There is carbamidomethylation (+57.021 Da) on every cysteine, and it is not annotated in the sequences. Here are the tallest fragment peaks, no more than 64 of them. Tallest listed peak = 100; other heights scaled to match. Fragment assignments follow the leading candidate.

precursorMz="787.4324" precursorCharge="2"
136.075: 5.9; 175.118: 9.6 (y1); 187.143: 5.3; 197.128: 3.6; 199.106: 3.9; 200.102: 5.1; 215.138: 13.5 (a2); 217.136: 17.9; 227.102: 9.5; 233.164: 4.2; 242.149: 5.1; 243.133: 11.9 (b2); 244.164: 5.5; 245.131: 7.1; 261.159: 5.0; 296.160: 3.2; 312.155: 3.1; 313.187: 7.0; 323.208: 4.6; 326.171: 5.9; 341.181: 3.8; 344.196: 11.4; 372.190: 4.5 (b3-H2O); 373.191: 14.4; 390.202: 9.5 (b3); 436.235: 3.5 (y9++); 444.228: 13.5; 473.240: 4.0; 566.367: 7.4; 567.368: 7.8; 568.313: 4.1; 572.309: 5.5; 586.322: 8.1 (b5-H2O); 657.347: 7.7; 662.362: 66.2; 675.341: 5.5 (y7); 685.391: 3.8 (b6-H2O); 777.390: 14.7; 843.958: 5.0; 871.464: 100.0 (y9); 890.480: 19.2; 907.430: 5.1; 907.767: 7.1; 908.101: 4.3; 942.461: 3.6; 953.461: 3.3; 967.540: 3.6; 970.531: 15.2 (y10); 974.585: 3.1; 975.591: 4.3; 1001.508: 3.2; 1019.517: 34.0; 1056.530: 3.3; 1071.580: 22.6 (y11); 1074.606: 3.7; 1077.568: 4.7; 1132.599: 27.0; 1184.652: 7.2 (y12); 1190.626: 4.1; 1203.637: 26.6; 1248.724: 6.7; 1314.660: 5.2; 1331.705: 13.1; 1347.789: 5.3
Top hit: EIFLTVPVGGGESLR
Certainty: 0.99
Monoisotopic mass: 1572.8512 Da
Mass error: -0.6 ppm
Bonds covered: 7 of 14
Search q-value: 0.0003
Source protein: Borealin (CDCA8, Q53HL2)
Position in protein: 226-240
Residues whose order the peaks leave open: E1-I2, P7-V8, G9-L14

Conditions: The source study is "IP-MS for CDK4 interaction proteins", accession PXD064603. Sample organism: Homo sapiens. Experimental condition: strain: HEK-293T; material: cells; genotype: Flag empty vector; treatment: anti-Flag immunoprecipitation; time: 48 h after transfection; extract: Flag M2-agarose pull-down, SDS-PAGE. The proteins were cleaved with trypsin. Measured on Orbitrap Fusion Lumos (HCD).